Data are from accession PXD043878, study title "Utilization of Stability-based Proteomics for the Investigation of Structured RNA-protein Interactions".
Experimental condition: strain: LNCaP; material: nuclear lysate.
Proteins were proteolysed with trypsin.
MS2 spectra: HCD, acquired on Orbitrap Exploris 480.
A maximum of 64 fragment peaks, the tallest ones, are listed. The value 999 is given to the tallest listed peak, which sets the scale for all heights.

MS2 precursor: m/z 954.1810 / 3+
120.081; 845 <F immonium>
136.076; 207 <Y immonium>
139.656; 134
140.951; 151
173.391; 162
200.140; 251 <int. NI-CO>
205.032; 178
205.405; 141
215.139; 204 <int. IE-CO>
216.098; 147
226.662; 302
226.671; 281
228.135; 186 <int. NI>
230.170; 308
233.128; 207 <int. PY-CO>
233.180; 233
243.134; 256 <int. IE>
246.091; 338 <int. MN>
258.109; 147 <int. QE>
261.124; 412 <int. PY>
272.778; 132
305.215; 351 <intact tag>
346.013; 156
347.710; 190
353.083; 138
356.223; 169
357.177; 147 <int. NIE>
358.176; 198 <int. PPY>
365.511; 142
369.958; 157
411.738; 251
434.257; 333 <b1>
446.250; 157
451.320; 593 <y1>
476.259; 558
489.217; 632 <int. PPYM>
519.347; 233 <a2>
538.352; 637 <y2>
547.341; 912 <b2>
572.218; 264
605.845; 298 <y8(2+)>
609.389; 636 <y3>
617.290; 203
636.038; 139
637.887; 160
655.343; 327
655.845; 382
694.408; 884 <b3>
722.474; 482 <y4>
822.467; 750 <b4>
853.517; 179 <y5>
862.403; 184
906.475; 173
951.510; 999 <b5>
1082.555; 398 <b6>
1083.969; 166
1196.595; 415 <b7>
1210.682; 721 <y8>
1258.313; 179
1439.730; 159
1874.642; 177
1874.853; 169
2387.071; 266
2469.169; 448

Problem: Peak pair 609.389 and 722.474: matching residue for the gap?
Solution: Gap of 113.085 observed, consistent with residue mass 113.084 for leucine or isoleucine (L/I).

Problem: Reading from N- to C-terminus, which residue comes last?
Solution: K, lysine.

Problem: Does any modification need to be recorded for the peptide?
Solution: Yes, report a TMTpro tag on the N-terminus and a TMTpro tag on K19.

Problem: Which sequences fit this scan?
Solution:
  [TMTpro]-ELFQEMNIELVPPYMIASK[TMTpro] (99%)

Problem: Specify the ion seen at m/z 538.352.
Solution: m/z 538.352 represents y2, namely the last 2 residues (SK), charge 1+.

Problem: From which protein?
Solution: Actin-like protein 6A (ACTL6A, O96019), residues 208 to 226.

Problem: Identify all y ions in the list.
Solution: y1, y2, y3, y4, y5 and y8.

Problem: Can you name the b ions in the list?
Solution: b1, b2, b3, b4, b5, b6 and b7.